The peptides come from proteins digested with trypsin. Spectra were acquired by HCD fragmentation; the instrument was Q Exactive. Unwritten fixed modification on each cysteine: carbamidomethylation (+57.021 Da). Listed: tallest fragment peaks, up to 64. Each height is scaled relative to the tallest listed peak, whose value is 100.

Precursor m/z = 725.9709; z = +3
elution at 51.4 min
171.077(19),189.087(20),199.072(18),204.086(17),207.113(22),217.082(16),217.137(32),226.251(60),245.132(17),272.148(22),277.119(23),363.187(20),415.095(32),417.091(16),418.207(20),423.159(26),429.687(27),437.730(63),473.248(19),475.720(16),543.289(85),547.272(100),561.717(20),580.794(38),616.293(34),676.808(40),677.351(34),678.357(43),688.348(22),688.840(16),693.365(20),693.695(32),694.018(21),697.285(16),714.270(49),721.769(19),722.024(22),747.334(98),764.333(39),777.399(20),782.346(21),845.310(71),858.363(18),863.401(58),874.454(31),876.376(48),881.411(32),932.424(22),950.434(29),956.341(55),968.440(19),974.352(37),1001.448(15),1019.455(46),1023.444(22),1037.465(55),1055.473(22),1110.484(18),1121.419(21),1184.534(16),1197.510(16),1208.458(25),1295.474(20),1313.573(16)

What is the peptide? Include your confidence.
1. ESNSVHQVSSFEMS[Phospho]PSSEK, probability 0.95

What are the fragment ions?
189.09 → a2
199.07 → b2-H2O
217.08 → b2
277.12 → FE internal
363.19 → y3
423.16 → y7++
475.72 → b9-H2O++
547.27 → y5
616.29 → y6-H3PO4
714.27 → y6
747.33 → y7-H3PO4
764.33 → b7-H2O
782.35 → b7
845.31 → y7
858.36 → b16-H3PO4++
863.40 → b8-H2O
876.38 → y8-H3PO4
881.41 → b8
950.43 → b9-H2O
956.34 → y8-H2O
968.44 → b9
974.35 → y8
1023.44 → y9-H3PO4
1037.47 → b10-H2O
1055.47 → b10
1110.48 → y10-H3PO4
1121.42 → y9
1184.53 → b11-H2O
1197.51 → y11-H3PO4
1208.46 → y10
1295.47 → y11
1313.57 → b12-H2O

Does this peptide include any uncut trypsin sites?
No missed sites.

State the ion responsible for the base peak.
That's y5 at m/z 547.272, in other words the last 5 residues (PSSEK), charge 1+.

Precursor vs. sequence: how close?
From the calculated m/z, 725.9682, an error of +3.7 ppm follows.